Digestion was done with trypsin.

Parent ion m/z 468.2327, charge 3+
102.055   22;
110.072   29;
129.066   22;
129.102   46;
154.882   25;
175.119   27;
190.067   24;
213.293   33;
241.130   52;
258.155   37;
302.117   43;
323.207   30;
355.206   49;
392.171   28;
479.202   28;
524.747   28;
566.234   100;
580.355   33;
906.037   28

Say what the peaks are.
175.119 (y1 +R), 392.171 (y3 +GC[Carbamidomethyl]), 479.202 (y4 +S), 566.234 (y5 +S), 524.747 (y9++), 258.155 (b2 +TR), 355.206 (b3 +P), 580.355 (b5 +PK), 241.130 (b2-NH3), 323.207 (internal PPK), 102.055 (E immonium)

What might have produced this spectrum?
1) TRPPKEQSSGC[Carbamidomethyl]R, probability 99%

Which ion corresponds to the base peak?
You are looking at y5 at m/z 566.234, which corresponds to the last 5 residues (SSGCR), charge 1+.

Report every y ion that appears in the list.
y1, y3, y4, y5 and y9.

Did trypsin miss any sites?
Missed cleavages: 1; C-terminal to K5.

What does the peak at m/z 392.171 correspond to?
Ion: y3. m/z: 392.171. Corresponds to the last 3 residues (GCR), charge 1+.